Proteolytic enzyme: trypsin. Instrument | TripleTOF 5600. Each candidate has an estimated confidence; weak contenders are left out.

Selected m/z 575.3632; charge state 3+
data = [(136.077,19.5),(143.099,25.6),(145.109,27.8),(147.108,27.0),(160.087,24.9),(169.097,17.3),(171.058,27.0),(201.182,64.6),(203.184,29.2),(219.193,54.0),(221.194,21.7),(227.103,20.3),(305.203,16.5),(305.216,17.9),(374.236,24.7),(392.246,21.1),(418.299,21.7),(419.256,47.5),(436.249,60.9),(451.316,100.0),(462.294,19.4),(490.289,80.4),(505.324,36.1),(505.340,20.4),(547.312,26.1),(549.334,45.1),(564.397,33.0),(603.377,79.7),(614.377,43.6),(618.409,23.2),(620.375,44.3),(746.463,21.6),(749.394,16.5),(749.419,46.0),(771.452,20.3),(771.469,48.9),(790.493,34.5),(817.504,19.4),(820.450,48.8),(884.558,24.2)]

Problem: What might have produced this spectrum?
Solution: [iTRAQ8plex]-NALPALLIYK[iTRAQ8plex]
Assignment confidence: almost certain
Other contenders: -

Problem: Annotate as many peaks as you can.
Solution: 136.077 is imm. Y; 419.256 is b1; 451.316 is y1; 462.294 is a2; 490.289 is b2; 603.377 is b3; 614.377 is y2; 771.469 is b5; 884.558 is b6